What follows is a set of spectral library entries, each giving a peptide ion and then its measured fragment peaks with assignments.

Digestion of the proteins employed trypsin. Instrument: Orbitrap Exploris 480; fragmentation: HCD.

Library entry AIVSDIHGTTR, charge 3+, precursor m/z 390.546
- 102.055 / 0.12
- 110.071 / 0.33 [H immonium]
- 120.081 / 0.12
- 129.102 / 0.17
- 136.075 / 0.08
- 143.118 / 0.07
- 147.113 / 0.06
- 149.023 / 0.11
- 157.133 / 1.00 [a2]
- 159.113 / 0.05 [int VS-28]
- 175.118 / 0.18 [y1]
- 185.128 / 0.22 [b2]
- 185.162 / 0.06
- 187.108 / 0.05 [int VS]
- 201.123 / 0.05
- 251.150 / 0.09
- 273.654 / 0.06
- 284.125 / 0.05 [int VSD-18]
- 286.150 / 0.31 [y5^2+]
- 302.133 / 0.15 [int VSD]
- 338.181 / 0.05
- 342.693 / 0.19 [y6^2+]
- 360.234 / 0.06
- 375.235 / 0.14
- 380.192 / 0.07
- 400.206 / 0.12 [y7^2+]
- 434.235 / 0.38 [y4]
- 434.720 / 0.06 [y8-18^2+]
- 443.722 / 0.53 [y8^2+]
- 484.253 / 0.08 [y9-18^2+]
- 489.276 / 0.06
- 493.256 / 0.53 [y9^2+]
- 504.277 / 0.05
- 510.213 / 0.05
- 527.262 / 0.19
- 546.298 / 0.25
- 571.294 / 0.39 [y5]
- 684.381 / 0.08 [y6]
- 799.404 / 0.10 [y7]
- 886.439 / 0.14 [y8]
Conf.: 0.99

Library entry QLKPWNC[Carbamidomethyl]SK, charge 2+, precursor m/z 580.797
- 101.070 / 0.03 [a1]
- 129.102 / 0.85 [y1-18]
- 130.086 / 0.03 [y1-17]
- 147.113 / 0.06 [y1]
- 175.118 / 0.04
- 196.144 / 0.18
- 197.128 / 0.10
- 214.154 / 0.23 [a2]
- 224.139 / 0.22 [b2-18]
- 234.144 / 0.04 [y2]
- 242.149 / 0.08 [b2]
- 242.186 / 0.02 [int LK]
- 286.103 / 0.05
- 352.234 / 0.09 [b3-18]
- 353.218 / 0.03 [b3-17]
- 373.200 / 0.02
- 394.176 / 0.07 [y3]
- 396.178 / 0.04 [y6^2+]
- 398.182 / 0.03 [int PWN]
- 404.187 / 0.02
- 460.226 / 0.12 [y7^2+]
- 480.265 / 0.03
- 503.256 / 0.05
- 508.215 / 0.12 [y4]
- 515.258 / 0.04
- 516.260 / 0.15
- 523.779 / 0.05
- 558.213 / 0.03 [int PWNC[Carbamidomethyl]]
- 562.790 / 0.02
- 563.281 / 0.06
- 571.791 / 0.65 [precursor-18^2+]
- 572.287 / 0.77 [precursor-17^2+]
- 631.353 / 0.03
- 694.295 / 0.08 [y5]
- 745.393 / 0.09
- 773.339 / 0.05 [y6-18]
- 774.324 / 0.05 [y6-17]
- 791.349 / 1.00 [y6]
- 858.484 / 0.03
- 919.442 / 0.23 [y7]
Conf.: 0.99

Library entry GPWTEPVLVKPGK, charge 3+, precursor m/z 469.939
- 104.053 / 0.34
- 120.081 / 0.37
- 127.086 / 1.00 [a2]
- 129.102 / 0.72 [y1-18]
- 130.065 / 0.18
- 136.076 / 0.67
- 141.102 / 0.15
- 147.113 / 0.21 [y1]
- 155.081 / 0.63 [b2]
- 159.091 / 0.49 [W immonium]
- 169.133 / 0.24
- 173.128 / 0.19
- 175.119 / 0.26
- 186.123 / 0.23 [y2-18]
- 197.128 / 0.18
- 200.139 / 0.63
- 250.118 / 0.80
- 272.171 / 0.24
- 278.114 / 0.23
- 301.187 / 0.70 [y3]
- 391.194 / 0.20
- 417.246 / 0.17
- 419.281 / 0.51 [y8^2+]
- 429.282 / 0.27 [y4]
- 435.234 / 0.32
- 508.777 / 0.23
- 528.350 / 0.35 [y5]
- 542.365 / 0.17
- 548.319 / 0.66
- 566.290 / 0.50
- 571.246 / 0.18 [b5]
- 639.825 / 0.60
- 641.434 / 0.56 [y6]
- 661.403 / 0.89
- 710.400 / 0.18
- 711.411 / 0.49
- 724.424 / 0.18
- 725.428 / 0.26
- 834.461 / 0.28
- 837.555 / 0.45 [y8]
Conf.: 0.99

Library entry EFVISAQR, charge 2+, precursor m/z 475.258
- 104.052 / 0.14
- 110.071 / 0.31
- 120.081 / 0.57 [F immonium]
- 129.102 / 0.41
- 130.085 / 0.15
- 136.076 / 0.18
- 143.118 / 0.40
- 147.112 / 0.29
- 157.097 / 0.26
- 171.113 / 0.15
- 175.119 / 0.22 [y1]
- 185.165 / 0.10
- 215.138 / 0.13
- 231.112 / 0.17
- 234.122 / 0.15
- 244.164 / 0.11
- 249.123 / 0.53 [a2]
- 277.118 / 0.32 [b2]
- 315.202 / 0.42
- 358.177 / 0.10 [b3-18]
- 374.214 / 0.13 [y3]
- 429.244 / 0.13
- 442.218 / 0.15
- 461.246 / 1.00 [y4]
- 470.216 / 0.15
- 488.755 / 0.12
- 497.761 / 0.19
- 547.310 / 0.13
- 557.240 / 0.25
- 560.286 / 0.11
- 574.330 / 0.87 [y5]
- 635.328 / 0.10
- 654.822 / 0.17
- 663.833 / 0.60
- 673.398 / 0.61 [y6]
- 687.377 / 0.21
- 770.421 / 0.51
- 779.397 / 0.29
- 857.451 / 0.44
- 898.426 / 0.11
Conf.: 0.99

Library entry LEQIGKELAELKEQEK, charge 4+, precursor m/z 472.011
- 102.055 / 0.28 [E immonium]
- 104.053 / 0.26
- 120.081 / 0.63
- 129.102 / 0.81 [y1-18]
- 130.086 / 0.28 [y1-17]
- 136.075 / 0.21
- 147.112 / 0.37 [y1]
- 185.164 / 0.39
- 201.123 / 0.24
- 211.180 / 1.00
- 215.139 / 0.48 [a2]
- 217.081 / 0.19
- 229.118 / 0.26
- 239.175 / 0.51
- 243.133 / 0.24 [b2]
- 244.164 / 0.36
- 267.113 / 0.18
- 353.697 / 0.25
- 354.202 / 0.88
- 387.720 / 0.27 [y6^2+]
- 454.269 / 0.20
- 455.251 / 0.38
- 502.299 / 0.23
- 533.255 / 0.19 [y4]
- 542.301 / 0.30
- 542.631 / 0.65
- 585.315 / 0.64
- 591.319 / 0.40 [y15^3+]
- 595.317 / 0.18
- 609.332 / 0.22
- 650.352 / 0.24
- 661.350 / 0.22 [y5]
- 701.381 / 0.45 [y12^2+]
- 706.387 / 0.59
- 716.430 / 0.47
- 731.430 / 0.58
- 757.925 / 0.29 [y13^2+]
- 813.423 / 0.50
- 831.457 / 0.57
- 845.384 / 0.34
Conf.: 0.99

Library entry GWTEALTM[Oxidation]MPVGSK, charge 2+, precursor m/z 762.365
- 102.055 / 0.23 [E immonium]
- 120.081 / 1.00
- 129.102 / 0.41 [y1-18]
- 130.065 / 0.17
- 130.086 / 0.17 [y1-17]
- 132.081 / 0.16
- 133.043 / 0.20
- 147.113 / 0.42 [y1]
- 171.149 / 0.31
- 199.180 / 0.17
- 201.123 / 0.19
- 231.095 / 0.18
- 233.164 / 0.27
- 244.108 / 0.45 [b2]
- 244.164 / 0.32
- 290.080 / 0.16
- 291.166 / 0.20 [y3]
- 302.133 / 0.18 [int TEA]
- 456.317 / 0.38
- 487.286 / 0.50 [y5]
- 618.329 / 0.21 [y6]
- 765.362 / 0.28 [y7]
- 802.414 / 0.21 [y8-64]
- 836.472 / 0.20
- 866.409 / 0.71 [y8]
- 906.496 / 0.50
- 915.492 / 0.19 [y9-64]
- 965.508 / 0.23
- 979.493 / 0.47 [y9]
- 985.034 / 0.29
- 986.503 / 0.27
- 1035.535 / 0.21
- 1036.541 / 0.43
- 1050.530 / 0.46 [y10]
- 1144.610 / 0.19
- 1165.588 / 0.19
- 1179.573 / 0.25 [y11]
- 1262.564 / 0.24
- 1280.622 / 0.23 [y12]
- 1325.622 / 0.27
Conf.: 0.95